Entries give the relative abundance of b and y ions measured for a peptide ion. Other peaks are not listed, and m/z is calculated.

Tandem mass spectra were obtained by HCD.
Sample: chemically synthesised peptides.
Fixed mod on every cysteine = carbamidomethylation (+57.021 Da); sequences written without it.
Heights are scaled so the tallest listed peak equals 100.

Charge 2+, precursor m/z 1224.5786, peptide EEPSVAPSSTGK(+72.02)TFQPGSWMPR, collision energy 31
175.1190  6 [y1], 259.0925  10 [b2], 272.1717  27 [y2], 356.1452  3 [b3], 403.2122  11 [y3], 443.1772  13 [b4],
542.2457  9 [b5], 589.2915  3 [y4], 613.2828  25 [b6], 676.3235  1 [y5], 710.3356  1 [b7], 733.3450  1 [y6],
830.3978  100 [y7], 884.3996  1 [b9], 918.4409  28 [y16++], 953.9595  23 [y17++], 958.4564  8 [y8], 1047.0096  7 [y19++],
1088.9965  2 [b20++], 1095.5360  41 [y20++], 1105.5248  18 [y9], 1160.0574  2 [y21++], 1206.5724  16 [y10], 1242.5848  6 [b12],
1343.6326  4 [b13], 1406.6885  3 [y11], 1463.7100  9 [y12], 1564.7577  10 [y13], 1618.7595  2 [b15], 1651.7897  1 [y14],
1738.8218  2 [y15], 1835.8745  39 [y16], 1906.9116  12 [y17]

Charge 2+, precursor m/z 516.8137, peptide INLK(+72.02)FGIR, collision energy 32
175.1190  36 [y1], 228.1343  100 [b2], 288.2030  3 [y2], 341.2183  10 [b3], 345.2245  2 [y3], 346.7081  7 [y5++],
403.2502  15 [y6++], 429.7578  1 [b7++], 460.2716  1 [y7++], 492.2929  65 [y4], 541.3344  2 [b4], 688.4028  1 [b5],
692.4090  94 [y5], 745.4243  1 [b6], 805.4930  83 [y6], 858.5084  1 [b7], 919.5359  28 [y7]

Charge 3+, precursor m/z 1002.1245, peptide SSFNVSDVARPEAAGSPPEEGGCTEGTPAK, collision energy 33
147.1128  19 [y1], 175.0713  4 [b2], 218.1499  11 [y2], 315.2027  61 [y3], 322.1397  3 [b3], 416.2504  8 [y4],
436.1827  14 [b4], 473.2718  11 [y5], 535.2511  14 [b5], 602.3144  5 [y6], 666.7905  16 [y13++], 703.3621  4 [y7],
715.3168  100 [y14++], 863.3928  3 [y8], 920.4142  5 [y9], 977.4357  18 [y10], 1049.4789  4 [y21++], 1063.5167  18 [b10],
1084.9974  7 [y22++], 1106.4783  12 [y11], 1192.0452  4 [y24++], 1235.5612  29 [y25++], 1285.0953  4 [y26++], 1289.6121  3 [b12],
1332.5736  34 [y13], 1342.1168  3 [y27++], 1429.6263  33 [y14], 1429.6304  33 [b29++], 1488.7078  9 [b15], 1575.7397  31 [b16]

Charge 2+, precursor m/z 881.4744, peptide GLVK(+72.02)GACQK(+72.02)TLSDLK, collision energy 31
147.1128  100 [y1], 171.1128  91 [b2], 260.1969  65 [y2], 270.1812  79 [b3], 375.2238  39 [y3], 462.2558  55 [y4],
527.3188  10 [b5], 575.3399  22 [y5], 676.3876  56 [y6], 694.3661  4 [b12++], 746.8875  20 [y12++], 758.3865  10 [b7],
876.5037  8 [y7], 1004.5623  25 [y8], 1187.6089  5 [b10], 1292.6515  25 [y11], 1615.8359  13 [b14]

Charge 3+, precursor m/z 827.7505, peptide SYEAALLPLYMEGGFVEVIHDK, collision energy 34
147.1128  20 [y1], 200.1030  13 [y3++], 251.1026  96 [b2], 262.1397  25 [y2], 380.1452  47 [b3], 399.1987  100 [y3],
451.1823  34 [b4], 512.2827  43 [y4], 522.2195  35 [b5], 611.3511  30 [y5], 635.3035  29 [b6], 740.3937  37 [y6],
839.4622  25 [y7], 867.4320  44 [y15++], 923.9741  14 [y16++], 986.5306  15 [y8], 1043.5520  12 [y9], 1100.5735  76 [y10],
1229.6161  61 [y11], 1360.6566  77 [y12], 1523.7198  51 [y13], 1636.8040  10 [y14], 1733.8567  44 [y15]

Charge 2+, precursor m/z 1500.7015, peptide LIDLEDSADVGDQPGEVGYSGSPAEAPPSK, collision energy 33
331.1976  28 [y3], 342.2024  24 [b3], 428.2504  100 [y4], 499.2875  18 [y5], 796.4199  21 [y8], 972.4520  12 [b9],
1247.5902  13 [y13], 1629.7755  18 [y17]

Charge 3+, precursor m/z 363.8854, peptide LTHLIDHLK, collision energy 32
147.1128  100 [y1], 199.1315  10 [y3++], 215.1390  18 [b2], 233.1446  3 [b4++], 260.1969  47 [y2], 313.1870  3 [y5++],
352.1979  11 [b3], 369.7291  7 [y6++], 415.7296  5 [b7++], 438.2585  43 [y7++], 465.2820  3 [b4], 488.7823  31 [y8++],
512.2827  14 [y4], 625.3668  27 [y5], 693.3930  2 [b6], 738.4509  26 [y6], 830.4519  2 [b7]

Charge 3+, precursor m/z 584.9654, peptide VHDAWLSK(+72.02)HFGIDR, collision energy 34
175.1190  100 [y1], 237.1346  60 [b2], 290.1459  9 [y2], 304.1635  6 [y5++], 352.1616  20 [b3], 372.6930  29 [y6++],
423.1987  8 [b4], 460.2514  43 [y4], 472.7511  6 [y7++], 516.2671  11 [y8++], 572.8091  12 [y9++], 607.3198  83 [y5],
609.2780  10 [b5], 665.8488  15 [y10++], 701.3673  15 [y11++], 744.3787  60 [y6], 758.8808  23 [y12++], 944.4948  19 [y7],
1031.5269  61 [y8], 1144.6110  28 [y9]

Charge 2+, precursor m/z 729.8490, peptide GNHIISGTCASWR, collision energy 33
175.1190  15 [y1], 309.1306  55 [b3], 422.2146  23 [b4], 837.3672  14 [y7], 924.3992  61 [y8], 1037.4833  100 [y9],
1150.5674  35 [y10]

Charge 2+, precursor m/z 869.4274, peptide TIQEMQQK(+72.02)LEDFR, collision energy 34
175.1190  24 [y1], 215.1390  20 [b2], 322.1874  100 [y2], 343.1976  16 [b3], 437.2143  22 [y3], 472.2402  17 [b4],
566.2569  22 [y4], 603.2807  2 [b5], 679.3409  27 [y5], 731.3392  2 [b6], 879.4570  22 [y6], 1007.5156  22 [y7],
1135.5742  24 [y8], 1266.6147  21 [y9], 1395.6573  13 [y10], 1523.7158  5 [y11]

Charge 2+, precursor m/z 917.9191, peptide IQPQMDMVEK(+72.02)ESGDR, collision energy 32
175.1190  72 [y1], 242.1499  100 [b2], 290.1459  8 [y2], 347.1674  8 [y3], 434.1994  24 [y4], 713.3287  9 [b6],
763.3581  10 [y6], 797.3478  90 [y13++], 892.4007  74 [y7], 943.4376  5 [b8], 991.4691  13 [y8], 1122.5095  16 [y9],
1237.5365  71 [y10], 1368.5770  51 [y11], 1496.6356  15 [y12], 1593.6884  50 [y13]

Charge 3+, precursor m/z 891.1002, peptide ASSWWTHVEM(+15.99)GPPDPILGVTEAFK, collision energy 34
147.1128  18 [y1], 294.1812  19 [y2], 365.2183  20 [y3], 494.2609  10 [y4], 537.8134  22 [y10++], 595.3086  34 [y5],
692.3796  69 [y13++], 694.3770  12 [y6], 751.3985  100 [y7], 864.4825  88 [y8], 977.5666  17 [y9], 1074.6194  96 [y10],
1189.6464  14 [y11], 1286.6991  59 [y12], 1383.7518  10 [y13]

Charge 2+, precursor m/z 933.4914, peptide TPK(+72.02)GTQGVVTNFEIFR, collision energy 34
175.1190  38 [y1], 199.1077  15 [b2], 322.1874  16 [y2], 399.2238  41 [b3], 435.2714  13 [y3], 456.2453  22 [b4],
513.2744  4 [y8++], 521.2824  4 [b10++], 557.2930  12 [b5], 564.3140  8 [y4], 685.3515  4 [b6], 711.3824  12 [y5],
742.3730  5 [b7], 825.4254  21 [y6], 841.4414  6 [b8], 882.9676  18 [y15++], 926.4730  50 [y7], 1025.5415  70 [y8],
1124.6099  20 [y9], 1181.6313  100 [y10], 1309.6899  45 [y11], 1410.7375  34 [y12], 1467.7590  99 [y13], 1667.8751  23 [y14]

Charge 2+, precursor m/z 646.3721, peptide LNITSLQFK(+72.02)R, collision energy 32
175.1190  27 [y1], 228.1343  100 [b2], 341.2183  8 [b3], 375.2350  12 [y2], 442.2660  3 [b4], 476.2665  7 [y7++],
522.3035  14 [y3], 529.2980  1 [b5], 532.8086  1 [y8++], 589.8300  1 [y9++], 650.3621  34 [y4], 763.4461  15 [y5],
770.4407  1 [b7], 850.4781  43 [y6], 917.5091  1 [b8], 951.5258  74 [y7], 1064.6099  27 [y8], 1178.6528  6 [y9]